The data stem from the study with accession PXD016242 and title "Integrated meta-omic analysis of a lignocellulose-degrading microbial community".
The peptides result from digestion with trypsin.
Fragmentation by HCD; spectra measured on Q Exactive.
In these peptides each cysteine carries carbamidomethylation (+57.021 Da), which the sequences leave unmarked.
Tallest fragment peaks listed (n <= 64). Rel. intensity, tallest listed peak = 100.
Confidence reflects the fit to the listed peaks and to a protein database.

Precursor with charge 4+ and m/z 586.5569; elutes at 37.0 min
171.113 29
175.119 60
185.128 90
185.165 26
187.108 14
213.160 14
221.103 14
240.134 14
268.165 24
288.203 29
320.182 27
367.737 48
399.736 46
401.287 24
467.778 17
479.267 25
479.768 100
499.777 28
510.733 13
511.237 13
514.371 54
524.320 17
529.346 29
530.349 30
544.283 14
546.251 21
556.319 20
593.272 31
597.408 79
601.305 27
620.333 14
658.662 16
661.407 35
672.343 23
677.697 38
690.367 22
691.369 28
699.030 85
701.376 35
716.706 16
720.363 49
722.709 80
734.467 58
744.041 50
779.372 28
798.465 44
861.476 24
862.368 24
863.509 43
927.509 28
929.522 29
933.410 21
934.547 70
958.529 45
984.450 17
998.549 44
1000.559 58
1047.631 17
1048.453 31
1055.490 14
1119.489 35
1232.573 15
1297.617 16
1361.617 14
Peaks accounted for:
y1 175.12
b2 185.13
y2 288.20
y6-CH4SO(2+) 367.74
y6(2+) 399.74
y3 401.29
y8-CH4SO(2+) 467.78
y8(2+) 499.78
y4 514.37
y9-CH4SO(2+) 524.32
y9(2+) 556.32
y5-CH4SO 597.41
y5 661.41
y18(3+) 720.36
y6-CH4SO 734.47
y19(3+) 744.04
y6 798.47
y7-CH4SO 863.51
y7 927.51
y8-CH4SO 934.55
y8 998.55
y9-CH4SO 1047.63
b11 1232.57
ID: IASVM[Oxidation]ARDEGWLAEHM[Oxidation]LILR, almost certain, 99%
Modifications: oxidation on M5 and oxidation on M16
Intensity explained: 45%
Cleavages seen: 11 of 19
Protein: Phosphoenolpyruvate carboxykinase [GTP] (pckG, A3DJE3)
Position in protein: 230-249